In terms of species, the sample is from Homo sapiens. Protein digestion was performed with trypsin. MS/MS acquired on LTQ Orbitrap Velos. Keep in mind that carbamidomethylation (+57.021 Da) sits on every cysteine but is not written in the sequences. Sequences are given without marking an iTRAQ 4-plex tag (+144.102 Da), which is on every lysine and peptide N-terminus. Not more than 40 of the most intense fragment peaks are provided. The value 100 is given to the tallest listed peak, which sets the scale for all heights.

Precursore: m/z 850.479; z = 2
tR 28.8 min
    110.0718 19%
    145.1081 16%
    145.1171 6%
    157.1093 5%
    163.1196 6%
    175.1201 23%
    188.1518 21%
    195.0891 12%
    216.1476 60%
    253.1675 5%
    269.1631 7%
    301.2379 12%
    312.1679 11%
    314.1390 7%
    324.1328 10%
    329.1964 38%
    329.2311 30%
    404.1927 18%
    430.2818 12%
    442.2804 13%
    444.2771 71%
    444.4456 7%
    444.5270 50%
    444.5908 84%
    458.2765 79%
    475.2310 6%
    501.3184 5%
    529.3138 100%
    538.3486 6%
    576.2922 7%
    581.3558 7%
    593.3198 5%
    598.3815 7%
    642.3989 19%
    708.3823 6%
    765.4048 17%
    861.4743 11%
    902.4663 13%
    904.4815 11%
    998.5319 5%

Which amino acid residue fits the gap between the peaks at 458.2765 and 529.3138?
Gap: 71.0373 | Match: alanine (A) | Residue mass: 71.0371

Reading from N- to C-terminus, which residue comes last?
Arginine, symbol R.

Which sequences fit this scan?
1. AIEALHGHELRPGR: firm, 99%

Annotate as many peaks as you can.
110.0718 H immonium | 157.1093 y1-H2O | 175.1201 y1 | 188.1518 a1 | 195.0891 internal HG | 216.1476 b1 | 301.2379 a2 | 312.1679 y3-NH3 | 324.1328 internal GHE | 329.1964 y3 | 329.2311 b2 | 430.2818 a3 | 458.2765 b3 | 501.3184 a4 | 529.3138 b4 | 581.3558 y5-NH3 | 598.3815 y5 | 642.3989 b5 | 904.4815 y8-NH3

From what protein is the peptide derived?
RNA-binding protein 14 (RBM14, Q96PK6), residues 51 to 64.

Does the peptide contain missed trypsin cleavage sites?
There are none.

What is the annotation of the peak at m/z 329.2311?
m/z 329.2311 is due to b2, that is, the first 2 residues (AI), charge 1+.